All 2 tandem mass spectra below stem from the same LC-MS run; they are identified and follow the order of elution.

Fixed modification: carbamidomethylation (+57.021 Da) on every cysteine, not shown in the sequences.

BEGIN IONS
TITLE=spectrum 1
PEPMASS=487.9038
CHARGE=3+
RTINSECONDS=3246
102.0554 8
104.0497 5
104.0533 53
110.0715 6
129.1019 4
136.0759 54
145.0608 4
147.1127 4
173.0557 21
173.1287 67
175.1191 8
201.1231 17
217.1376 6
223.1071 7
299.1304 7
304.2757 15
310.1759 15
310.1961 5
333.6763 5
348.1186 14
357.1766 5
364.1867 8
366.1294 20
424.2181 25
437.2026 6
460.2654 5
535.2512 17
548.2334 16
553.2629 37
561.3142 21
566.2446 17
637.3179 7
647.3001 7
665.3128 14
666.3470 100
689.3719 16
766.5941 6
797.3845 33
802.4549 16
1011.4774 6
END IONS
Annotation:
147.1127	y1+
310.1759	y2+
424.2181	y3+
553.2629	y4+
666.3470	y5+
333.6763	y5++
797.3845	y6+
1011.4774	y8+
201.1231	b2+
364.1867	b3+
566.2446	b5+
665.3128	b6+
129.1019	y1-H2O+
535.2512	y4-H2O+
548.2334	b5-H2O+
647.3001	b6-H2O+
173.1287	a2+
637.3179	a6+
348.1186	YSD-H2O internal
357.1766	LEN internal
366.1294	YSD internal
102.0554	Imm-E
104.0533	Imm-M
136.0759	Imm-Y
Peptide call: SLYSDVMLENYK
Confidence: 0.99
Could also be: -

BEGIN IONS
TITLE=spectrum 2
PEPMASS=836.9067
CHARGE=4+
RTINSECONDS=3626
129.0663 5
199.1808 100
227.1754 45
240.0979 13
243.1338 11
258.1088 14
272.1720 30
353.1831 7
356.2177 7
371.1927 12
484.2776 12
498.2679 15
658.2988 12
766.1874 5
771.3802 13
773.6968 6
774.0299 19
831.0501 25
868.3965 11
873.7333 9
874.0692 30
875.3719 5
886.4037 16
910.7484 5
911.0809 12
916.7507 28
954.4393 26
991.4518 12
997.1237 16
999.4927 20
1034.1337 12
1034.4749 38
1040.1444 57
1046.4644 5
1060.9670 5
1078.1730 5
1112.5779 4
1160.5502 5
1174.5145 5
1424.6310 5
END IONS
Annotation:
272.1720	y2+
498.2679	y4+
658.2988	y5+
771.3802	y6+
886.4037	y7+
999.4927	y8+
1112.5779	y9+
773.6968	y18+++
831.0501	y20+++
873.7333	y21+++
916.7507	y22+++
954.4393	y23+++
997.1237	y24+++
1040.1444	y25+++
227.1754	b2+
356.2177	b3+
484.2776	b4+
868.3965	y7-H2O+
199.1808	a2+
240.0979	EQ-H2O internal
243.1338	IE internal
258.1088	EQ internal
353.1831	IEQ-H2O internal
371.1927	IEQ internal
Peptide call: LIEQLEQGDEPWREENEHLLDLCPEPR
Confidence: 0.99
Could also be: -

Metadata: The sample derives from Homo sapiens. Experimental condition: strain: U2OS; material: cells; method: Q Exactive HF; fraction: F2. Digestion of the proteins employed trypsin. Precursor fragmentation: HCD.